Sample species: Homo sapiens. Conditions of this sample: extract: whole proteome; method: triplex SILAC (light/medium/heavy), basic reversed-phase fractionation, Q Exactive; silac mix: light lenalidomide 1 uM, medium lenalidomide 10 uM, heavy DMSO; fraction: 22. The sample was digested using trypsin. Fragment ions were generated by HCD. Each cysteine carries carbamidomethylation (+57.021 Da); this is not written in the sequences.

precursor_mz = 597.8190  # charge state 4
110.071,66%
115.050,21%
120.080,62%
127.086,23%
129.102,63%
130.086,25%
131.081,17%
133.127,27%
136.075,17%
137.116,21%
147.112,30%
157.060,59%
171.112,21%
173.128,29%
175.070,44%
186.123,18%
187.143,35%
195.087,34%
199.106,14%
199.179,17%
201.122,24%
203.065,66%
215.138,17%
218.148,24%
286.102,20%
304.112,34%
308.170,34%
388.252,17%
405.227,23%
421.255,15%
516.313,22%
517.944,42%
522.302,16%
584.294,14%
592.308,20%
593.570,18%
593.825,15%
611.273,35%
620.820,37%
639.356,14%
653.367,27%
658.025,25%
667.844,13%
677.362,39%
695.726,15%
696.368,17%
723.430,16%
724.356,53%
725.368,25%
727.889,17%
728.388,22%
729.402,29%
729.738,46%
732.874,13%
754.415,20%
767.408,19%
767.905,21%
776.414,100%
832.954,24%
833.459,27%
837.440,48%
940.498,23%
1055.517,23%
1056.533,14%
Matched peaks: y1 (147.112) | y2 (218.148) | y4 (388.252) | y5 (516.313) | y6 (653.367) | y7 (754.415) | y8 (940.498) | y9 (1055.517) | y10^2 (592.308) | y11^2 (620.820) | y12^2 (677.362) | y13^2 (727.889) | y14^2 (776.414) | y14^3 (517.944) | y15^2 (832.954) | y18^3 (658.025) | y19^3 (695.726) | y20^3 (729.402) | b2 (203.065) | b3 (304.112) | b6 (611.273) | b7 (724.356) | b8 (837.440) | y1-18 (129.102) | y1-17 (130.086) | y2-17 (201.122) | y14-18^2 (767.408) | y14-17^2 (767.905) | b3-18 (286.102) | a2 (175.070) | int LG (171.112) | int GK (186.123) | int TL-28 (187.143) | int GH (195.087) | int PT (199.106) | int TL (215.138) | int LGH (308.170) | int LGHI (421.255) | Imm-H (110.071) | y13^2 iso1 (728.388) | y20^3 iso1 (729.738) | y15^2 iso1 (833.459)
Peptide: SDTLGHILPTLGKDWTHQGIAK
How sure: secure
Modified residues: none
Elemental formula: C107H170N30O32
Intensity explained: 73%
Backbone bonds with an ion: 18 of 21
Taxon: Homo sapiens
Measured neutral mass: 2387.247 Da
Order not shown by the fragments: S1-D2, G5-H6, G19-I20